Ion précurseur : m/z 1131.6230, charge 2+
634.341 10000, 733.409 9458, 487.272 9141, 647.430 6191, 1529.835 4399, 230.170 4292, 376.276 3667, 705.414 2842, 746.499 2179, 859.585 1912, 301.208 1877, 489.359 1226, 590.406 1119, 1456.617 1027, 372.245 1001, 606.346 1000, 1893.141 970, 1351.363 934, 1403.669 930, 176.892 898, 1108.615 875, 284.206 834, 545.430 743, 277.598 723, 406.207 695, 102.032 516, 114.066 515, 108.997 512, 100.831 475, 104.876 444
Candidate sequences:
1. [TMT6plex]-AADFVPSEENNLVGTLK[TMT6plex] [0.99]
Modified residues: a TMT 6/10/11-plex tag on the N-terminus and a TMT 6/10/11-plex tag on K17
Elemental formula: C95[13C]8H166N22[15N]2O32
Theoretical neutral mass: 2261.2309 Da
Intensity explained: 86%
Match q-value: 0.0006
Cleavage: one end was not made by the enzyme
Fragment annotation:
376.28,y1
489.36,y2
590.41,y3
647.43,y4
746.50,y5
859.59,y6
1529.84,y12
301.21,b1
372.25,b2
487.27,b3
634.34,b4
733.41,b5
1403.67,b11
606.35,a4
705.41,a5
230.17,whole tag

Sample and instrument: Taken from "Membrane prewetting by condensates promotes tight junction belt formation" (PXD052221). Sample from Canis lupus familiaris. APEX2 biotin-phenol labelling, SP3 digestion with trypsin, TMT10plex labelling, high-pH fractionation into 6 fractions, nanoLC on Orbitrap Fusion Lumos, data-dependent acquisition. Proteins were subjected to digestion with trypsin. Mass spectrometer: Orbitrap Fusion Lumos.